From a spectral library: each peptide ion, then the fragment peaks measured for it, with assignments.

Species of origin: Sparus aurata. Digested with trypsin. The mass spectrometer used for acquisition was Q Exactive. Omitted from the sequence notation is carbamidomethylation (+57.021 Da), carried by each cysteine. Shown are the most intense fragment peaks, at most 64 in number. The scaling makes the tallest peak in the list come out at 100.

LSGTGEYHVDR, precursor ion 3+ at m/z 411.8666
1) 86.097 | 100.0 <L/I immonium>
2) 87.056 | 4.1
3) 101.071 | 4.9
4) 102.055 | 8.8 <E immonium>
5) 110.072 | 23.4 <H immonium>
6) 112.087 | 3.9 <R-NH3 immonium>
7) 113.071 | 3.4
8) 116.071 | 3.3
9) 120.081 | 12.6
10) 129.066 | 6.7
11) 129.102 | 17.4
12) 130.086 | 8.4
13) 131.082 | 4.1 <internal GT-CO>
14) 136.076 | 35.2 <Y immonium>
15) 141.066 | 7.0 <internal GT-H2O>
16) 147.113 | 10.8
17) 155.118 | 3.5
18) 158.092 | 3.9 <y1-NH3>
19) 159.076 | 7.8 <internal GT>
20) 173.128 | 13.5 <a2>
21) 175.119 | 25.3 <y1>
22) 181.061 | 3.6
23) 187.071 | 4.5 <internal GE>
24) 197.128 | 10.3
25) 198.087 | 3.6 <internal GTG-H2O>
26) 201.123 | 8.7 <b2>
27) 207.113 | 3.3
28) 215.139 | 10.8
29) 216.098 | 10.4 <internal GTG>
30) 225.123 | 3.9
31) 263.640 | 3.9 <y4(2+)>
32) 281.144 | 4.2
33) 284.160 | 3.9
34) 290.146 | 5.5 <y2>
35) 294.147 | 3.7
36) 301.129 | 3.6 <internal YH>
37) 322.154 | 4.4
38) 345.172 | 4.5 <y5(2+)>
39) 357.223 | 4.2
40) 361.220 | 5.0
41) 389.213 | 9.0 <y3>
42) 421.222 | 5.8
43) 425.188 | 4.9
44) 432.226 | 5.6
45) 438.205 | 6.1 <y7(2+)>
46) 462.266 | 5.7
47) 473.283 | 3.3
48) 479.721 | 5.1 <y8-H2O(2+)>
49) 488.727 | 5.0 <y8(2+)>
50) 496.226 | 5.6
51) 515.294 | 12.6
52) 517.238 | 3.1 <y9(2+)>
53) 526.273 | 13.0 <y4>
54) 545.311 | 5.3
55) 560.281 | 3.2
56) 561.281 | 4.2
57) 579.291 | 10.4
58) 602.324 | 3.2
59) 609.308 | 6.4
60) 614.325 | 5.2
61) 657.294 | 9.5
62) 659.346 | 13.5
63) 689.332 | 12.6 <y5>
64) 875.398 | 8.5 <y7>
Assignment confidence: 99%